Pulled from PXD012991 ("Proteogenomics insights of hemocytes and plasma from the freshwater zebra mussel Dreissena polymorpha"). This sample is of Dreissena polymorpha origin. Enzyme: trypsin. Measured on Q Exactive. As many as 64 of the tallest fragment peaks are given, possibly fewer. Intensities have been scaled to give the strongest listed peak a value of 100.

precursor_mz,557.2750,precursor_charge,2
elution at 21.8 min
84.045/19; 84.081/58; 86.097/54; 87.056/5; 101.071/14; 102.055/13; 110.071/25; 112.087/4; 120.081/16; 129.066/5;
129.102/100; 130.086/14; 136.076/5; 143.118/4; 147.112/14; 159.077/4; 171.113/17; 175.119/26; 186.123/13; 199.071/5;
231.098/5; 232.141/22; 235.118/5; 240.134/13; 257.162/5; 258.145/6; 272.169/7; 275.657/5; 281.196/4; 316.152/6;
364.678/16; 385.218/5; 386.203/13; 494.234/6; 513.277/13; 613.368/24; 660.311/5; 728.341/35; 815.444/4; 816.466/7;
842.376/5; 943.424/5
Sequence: VATNPHFDGR (near certain)
Calculated mass: 1112.5363 Da
Mass error: -0.8 ppm
Share of listed intensity explained: 33%
Bond coverage: 7 of 9
From protein: GB1/RHD3-type G domain-containing protein (DPMN_096075, A0A9D4L928)
Peaks accounted for:
- imm(N), 87.056
- imm(H), 110.071
- imm(R-NH3), 112.087
- imm(F), 120.081
- a2, 143.118
- b2, 171.113
- y1, 175.119
- y2, 232.141
- y5++, 316.152
- y6++, 364.678
- b4, 386.203
- y4, 494.234
- y6, 728.341
- y7, 842.376
- y8, 943.424